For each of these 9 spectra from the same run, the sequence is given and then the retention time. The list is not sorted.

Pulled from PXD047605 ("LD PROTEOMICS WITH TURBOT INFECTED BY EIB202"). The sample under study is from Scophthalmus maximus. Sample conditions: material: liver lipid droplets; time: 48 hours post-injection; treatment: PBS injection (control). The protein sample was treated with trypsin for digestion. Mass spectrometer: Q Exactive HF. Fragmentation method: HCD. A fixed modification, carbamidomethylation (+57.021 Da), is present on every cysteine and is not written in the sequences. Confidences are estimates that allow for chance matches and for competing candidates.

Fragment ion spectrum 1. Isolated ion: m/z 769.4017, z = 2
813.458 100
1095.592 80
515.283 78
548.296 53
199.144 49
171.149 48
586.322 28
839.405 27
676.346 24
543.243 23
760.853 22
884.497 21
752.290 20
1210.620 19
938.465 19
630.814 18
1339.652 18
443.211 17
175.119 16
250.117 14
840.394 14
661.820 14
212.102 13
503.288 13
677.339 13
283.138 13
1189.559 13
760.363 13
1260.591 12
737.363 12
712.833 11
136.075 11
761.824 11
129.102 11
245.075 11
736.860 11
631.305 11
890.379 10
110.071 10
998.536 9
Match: VVEDPNAPNVQVTR
Assignment confidence: 0.99
Peaks accounted for: 171.149 = a2, 175.119 = y1, 199.144 = b2, 212.102 = int. PN, 245.075 = int. ED, 283.138 = int. PNA, 443.211 = b4, 503.288 = y4, 548.296 = y10++, 661.820 = y12-NH3++, 813.458 = y7, 884.497 = y8, 998.536 = y9, 1095.592 = y10, 1210.620 = y11, 1339.652 = y12
Elution time: 18.6 minutes

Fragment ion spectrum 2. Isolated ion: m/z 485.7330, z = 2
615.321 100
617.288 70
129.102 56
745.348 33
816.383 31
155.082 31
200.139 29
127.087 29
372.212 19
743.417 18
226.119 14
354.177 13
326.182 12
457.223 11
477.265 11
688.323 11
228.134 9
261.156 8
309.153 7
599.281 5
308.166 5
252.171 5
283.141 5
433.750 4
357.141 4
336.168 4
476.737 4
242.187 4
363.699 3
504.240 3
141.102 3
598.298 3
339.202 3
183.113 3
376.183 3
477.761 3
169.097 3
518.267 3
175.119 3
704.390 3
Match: GPAGAP[Oxidation]GADGGK
Assignment confidence: 0.90
Peaks accounted for: 127.087 = a2, 129.102 = y1-H2O, 141.102 = int. PA-CO, 155.082 = b2, 169.097 = int. PA, 226.119 = b3, 261.156 = y3, 283.141 = b4, 326.182 = a5, 336.168 = b5-H2O, 354.177 = b5, 357.141 = int. P[Oxidation]GAD, 376.183 = y4, 457.223 = y11++, 504.240 = y6, 599.281 = y7-H2O, 617.288 = y7, 688.323 = y8, 745.348 = y9, 816.383 = y10
Elution time: 4.9 minutes

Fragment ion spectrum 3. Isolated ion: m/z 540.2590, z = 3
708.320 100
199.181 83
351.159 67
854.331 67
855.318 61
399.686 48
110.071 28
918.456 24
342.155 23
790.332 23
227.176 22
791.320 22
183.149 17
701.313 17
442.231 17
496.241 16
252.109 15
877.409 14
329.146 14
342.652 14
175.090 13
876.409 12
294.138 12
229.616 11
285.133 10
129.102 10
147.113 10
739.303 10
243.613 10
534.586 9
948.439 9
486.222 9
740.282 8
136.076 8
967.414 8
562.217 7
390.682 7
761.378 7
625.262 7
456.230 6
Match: HNPHTNPLPDGYEK
Assignment confidence: 0.99
Peaks accounted for: 110.071 = Imm-H, 129.102 = y1-H2O, 136.076 = Imm-Y, 147.113 = y1, 243.613 = b4++, 252.109 = b2, 285.133 = b5-H2O++, 294.138 = b5++, 342.155 = b6-H2O++, 351.159 = b6++, 390.682 = b7-H2O++, 399.686 = b7++, 456.230 = b8++, 486.222 = b4, 496.241 = y4, 534.586 = parent-NH3+++, 562.217 = int. PDGYE, 701.313 = b6, 708.320 = y6, 918.456 = y8
Elution time: 7.5 minutes

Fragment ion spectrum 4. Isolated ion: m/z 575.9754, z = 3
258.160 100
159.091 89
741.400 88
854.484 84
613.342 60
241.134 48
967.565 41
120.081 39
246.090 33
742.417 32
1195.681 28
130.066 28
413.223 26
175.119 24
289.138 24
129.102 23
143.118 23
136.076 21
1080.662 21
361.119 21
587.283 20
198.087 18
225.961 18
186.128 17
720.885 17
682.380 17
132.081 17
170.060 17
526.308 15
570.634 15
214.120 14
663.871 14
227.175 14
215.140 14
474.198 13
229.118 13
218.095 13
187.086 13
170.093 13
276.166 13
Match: WVNMDLLIQSLHTR
Assignment confidence: 0.99
Peaks accounted for: 159.091 = Imm-W, 175.119 = y1, 214.120 = int. VN, 218.095 = int. NM-CO, 227.175 = int. LL, 229.118 = int. DL, 246.090 = int. NM, 258.160 = a2, 276.166 = y2, 361.119 = int. NMD, 413.223 = y3, 526.308 = y4, 613.342 = y5, 663.871 = y11++, 720.885 = y12++, 741.400 = y6, 854.484 = y7, 967.565 = y8, 1080.662 = y9, 1195.681 = y10
Elution time: 69.5 minutes

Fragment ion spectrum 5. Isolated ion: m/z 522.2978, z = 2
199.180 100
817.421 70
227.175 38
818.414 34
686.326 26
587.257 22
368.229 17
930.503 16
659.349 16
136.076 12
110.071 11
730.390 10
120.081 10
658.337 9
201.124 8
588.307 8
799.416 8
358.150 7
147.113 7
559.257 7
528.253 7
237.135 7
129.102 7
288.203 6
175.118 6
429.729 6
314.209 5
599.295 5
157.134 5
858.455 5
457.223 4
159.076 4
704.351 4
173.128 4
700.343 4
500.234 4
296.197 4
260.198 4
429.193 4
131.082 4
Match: ILSAAGYHVL
Assignment confidence: 0.99
Peaks accounted for: 110.071 = Imm-H, 131.082 = int. SA-CO, 136.076 = Imm-Y, 159.076 = int. SA, 173.128 = int. LS-CO, 199.180 = a2, 201.124 = int. LS, 227.175 = b2, 237.135 = int. HV, 296.197 = b3-H2O, 314.209 = b3, 358.150 = int. GYH, 368.229 = y3, 588.307 = y5, 659.349 = y6, 730.390 = y7, 799.416 = y8-H2O, 817.421 = y8, 930.503 = y9
Elution time: 40.8 minutes

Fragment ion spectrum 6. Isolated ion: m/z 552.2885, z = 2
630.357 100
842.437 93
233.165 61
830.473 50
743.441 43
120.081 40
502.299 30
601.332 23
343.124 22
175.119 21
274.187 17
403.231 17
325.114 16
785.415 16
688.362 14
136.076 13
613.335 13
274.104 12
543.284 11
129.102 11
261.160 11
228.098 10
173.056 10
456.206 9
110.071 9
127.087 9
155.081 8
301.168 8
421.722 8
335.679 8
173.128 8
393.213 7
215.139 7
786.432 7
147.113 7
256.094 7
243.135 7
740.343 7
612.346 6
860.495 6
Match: N[Deamidated]GTSIQVEVR
Assignment confidence: 0.99
Peaks accounted for: 173.056 = b2, 175.119 = y1, 256.094 = b3-H2O, 274.104 = b3, 274.187 = y2, 343.124 = b4-H2O, 403.231 = y3, 456.206 = b5-H2O, 502.299 = y4, 543.284 = parent-H2O++, 612.346 = y5-H2O, 613.335 = y5-NH3, 630.357 = y5, 743.441 = y6, 830.473 = y7
Elution time: 23.9 minutes

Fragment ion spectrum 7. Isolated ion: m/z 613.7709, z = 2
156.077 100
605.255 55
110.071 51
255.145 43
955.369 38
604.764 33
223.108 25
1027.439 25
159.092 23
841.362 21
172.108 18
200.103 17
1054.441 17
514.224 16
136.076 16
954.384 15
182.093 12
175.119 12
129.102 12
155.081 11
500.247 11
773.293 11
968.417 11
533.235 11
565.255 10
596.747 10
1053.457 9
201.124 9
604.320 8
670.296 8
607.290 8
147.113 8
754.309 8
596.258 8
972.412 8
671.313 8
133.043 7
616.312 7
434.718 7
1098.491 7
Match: QAWGNHYDVH
Assignment confidence: 0.99
Peaks accounted for: 110.071 = Imm-H, 136.076 = Imm-Y, 156.077 = y1, 159.092 = Imm-W, 172.108 = a2, 182.093 = b2-H2O, 200.103 = b2, 255.145 = y2, 514.224 = y8++, 533.235 = y4, 604.764 = parent-H2O++, 605.255 = parent-NH3++, 670.296 = y5, 841.362 = y7, 954.384 = b8-H2O, 955.369 = b8-NH3, 1027.439 = y8, 1053.457 = b9-H2O, 1054.441 = b9-NH3, 1098.491 = y9
Elution time: 9.5 minutes

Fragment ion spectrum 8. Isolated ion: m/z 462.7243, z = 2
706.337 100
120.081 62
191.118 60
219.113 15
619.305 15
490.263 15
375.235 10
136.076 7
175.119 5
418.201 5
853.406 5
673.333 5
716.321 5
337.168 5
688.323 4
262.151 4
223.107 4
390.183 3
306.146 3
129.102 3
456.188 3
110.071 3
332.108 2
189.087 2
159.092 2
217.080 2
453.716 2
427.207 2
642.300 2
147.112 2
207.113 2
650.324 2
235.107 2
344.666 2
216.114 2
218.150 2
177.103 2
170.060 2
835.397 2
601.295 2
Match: AFSEDLSR
Assignment confidence: 0.99
Peaks accounted for: 120.081 = Imm-F, 175.119 = y1, 191.118 = a2, 207.113 = int. FS-CO, 219.113 = b2, 235.107 = int. FS, 262.151 = y2, 306.146 = b3, 332.108 = int. SED, 344.666 = y6-H2O++, 375.235 = y3, 418.201 = y7-H2O++, 427.207 = y7++, 453.716 = parent-H2O++, 490.263 = y4, 601.295 = y5-H2O, 619.305 = y5, 688.323 = y6-H2O, 706.337 = y6, 835.397 = y7-H2O, 853.406 = y7
Elution time: 12.9 minutes

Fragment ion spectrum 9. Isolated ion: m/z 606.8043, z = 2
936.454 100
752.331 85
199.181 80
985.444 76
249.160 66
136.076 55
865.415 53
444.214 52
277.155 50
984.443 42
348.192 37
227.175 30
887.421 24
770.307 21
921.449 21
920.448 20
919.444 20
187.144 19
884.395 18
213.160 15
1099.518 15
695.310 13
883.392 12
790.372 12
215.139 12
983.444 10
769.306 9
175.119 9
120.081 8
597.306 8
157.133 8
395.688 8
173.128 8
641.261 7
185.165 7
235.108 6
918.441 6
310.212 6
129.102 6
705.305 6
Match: LYALGNENYR
Assignment confidence: 0.99
Peaks accounted for: 136.076 = Imm-Y, 175.119 = y1, 235.108 = int. YA, 249.160 = a2, 277.155 = b2, 348.192 = b3, 695.310 = y5, 752.331 = y6, 865.415 = y7, 918.441 = y8-H2O, 936.454 = y8, 1099.518 = y9
Elution time: 22.9 minutes